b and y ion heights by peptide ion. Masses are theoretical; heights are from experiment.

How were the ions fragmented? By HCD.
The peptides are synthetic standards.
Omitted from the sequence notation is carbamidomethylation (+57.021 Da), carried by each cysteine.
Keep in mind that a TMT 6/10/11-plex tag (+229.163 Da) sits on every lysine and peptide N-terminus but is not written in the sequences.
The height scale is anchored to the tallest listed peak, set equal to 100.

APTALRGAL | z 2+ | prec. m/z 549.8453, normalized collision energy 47
1. 132.10 (23) (y1)
2. 203.14 (6) (y2)
3. 260.16 (2) (y3)
4. 301.21 (100) (b1)
5. 398.26 (7) (b2)
6. 416.26 (16) (y4)
7. 420.27 (11) (b6++)
8. 448.78 (2) (b7++)
9. 484.30 (2) (b8++)
10. 499.31 (43) (b3)
11. 529.35 (6) (y5)
12. 570.34 (85) (b4)
13. 600.38 (9) (y6)
14. 683.43 (18) (b5)
15. 701.43 (10) (y7)
16. 798.48 (35) (y8)
17. 896.55 (1) (b7)

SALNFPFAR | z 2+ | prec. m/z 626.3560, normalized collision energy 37
1. 175.12 (45) (y1)
2. 246.16 (6) (y2)
3. 317.20 (18) (b1)
4. 376.20 (5) (y6++)
5. 388.24 (23) (b2)
6. 490.28 (19) (y4)
7. 501.32 (27) (b3)
8. 615.37 (100) (b4)
9. 637.35 (12) (y5)
10. 751.39 (15) (y6)
11. 762.43 (74) (b5)
12. 859.49 (3) (b6)
13. 864.47 (13) (y7)
14. 935.51 (19) (y8)
15. 1006.56 (11) (b7)

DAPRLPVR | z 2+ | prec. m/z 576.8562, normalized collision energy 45
1. 175.12 (100) (y1)
2. 274.19 (3) (y2)
3. 335.20 (22) (b4++)
4. 345.20 (61) (b1)
5. 369.24 (6) (y6++)
6. 371.24 (24) (y3)
7. 404.76 (32) (y7++)
8. 416.23 (44) (b2)
9. 440.27 (2) (b6++)
10. 484.32 (18) (y4)
11. 513.29 (2) (b3)
12. 669.39 (6) (b4)
13. 808.52 (11) (y7)

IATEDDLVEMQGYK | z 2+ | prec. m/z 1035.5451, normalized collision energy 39
1. 343.25 (100) (b1)
2. 376.28 (64) (y1)
3. 414.29 (54) (b2)
4. 515.34 (22) (b3)
5. 539.34 (27) (y2)
6. 596.36 (64) (y3)
7. 644.38 (19) (b4)
8. 724.42 (28) (y4)
9. 759.41 (35) (b5)
10. 855.46 (29) (y5)
11. 874.44 (87) (b6)
12. 984.50 (29) (y6)
13. 987.52 (37) (b7)
14. 1083.57 (13) (y7)
15. 1086.59 (25) (b8)
16. 1196.65 (16) (y8)
17. 1215.63 (27) (b9)
18. 1311.68 (9) (y9)
19. 1346.67 (7) (b10)
20. 1426.71 (5) (y10)
21. 1474.73 (4) (b11)
22. 1531.75 (2) (b12)
23. 1555.75 (3) (y11)
24. 1656.80 (3) (y12)
25. 1727.84 (6) (y13)

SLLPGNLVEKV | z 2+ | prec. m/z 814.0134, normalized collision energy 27
1. 430.29 (20) (b2)
2. 543.37 (100) (b3)
3. 755.47 (20) (b10++)
4. 1084.66 (60) (y8)

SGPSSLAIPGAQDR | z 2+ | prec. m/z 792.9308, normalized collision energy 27
1. 175.12 (75) (y1)
2. 317.20 (25) (b1)
3. 643.32 (100) (y6)
4. 829.46 (50) (b7)
5. 942.55 (75) (b8)

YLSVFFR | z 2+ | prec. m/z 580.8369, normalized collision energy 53
1. 175.12 (100) (y1)
2. 322.19 (17) (y2)
3. 393.23 (79) (b1)
4. 469.26 (9) (y3)
5. 506.32 (60) (b2)
6. 593.35 (72) (b3)
7. 655.36 (5) (y5)
8. 692.42 (8) (b4)

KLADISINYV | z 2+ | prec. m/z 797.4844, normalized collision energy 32
1. 281.15 (8) (y2)
2. 395.19 (2) (y3)
3. 500.33 (14) (b5++)
4. 543.85 (53) (b6++)
5. 587.43 (3) (b1)
6. 600.39 (34) (b7++)
7. 657.41 (100) (b8++)
8. 700.51 (2) (b2)
9. 738.94 (25) (b9++)
10. 771.55 (3) (b3)
11. 886.58 (9) (b4)
12. 999.66 (7) (b5)
13. 1086.69 (12) (b6)
14. 1199.78 (7) (b7)
15. 1313.82 (8) (b8)

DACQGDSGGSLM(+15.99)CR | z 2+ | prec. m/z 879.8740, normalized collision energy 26
1. 175.12 (11) (y1)
2. 335.15 (6) (y2)
3. 345.20 (33) (b1)
4. 416.23 (11) (b2)
5. 576.26 (11) (b3)
6. 704.32 (11) (b4)
7. 761.34 (6) (b5)
8. 796.34 (6) (y7)
9. 876.37 (100) (b6)
10. 883.38 (72) (y8)
11. 963.40 (6) (b7)
12. 1055.42 (6) (y10)
13. 1277.56 (6) (b11)
14. 1343.51 (6) (y12)
15. 1414.55 (17) (y13)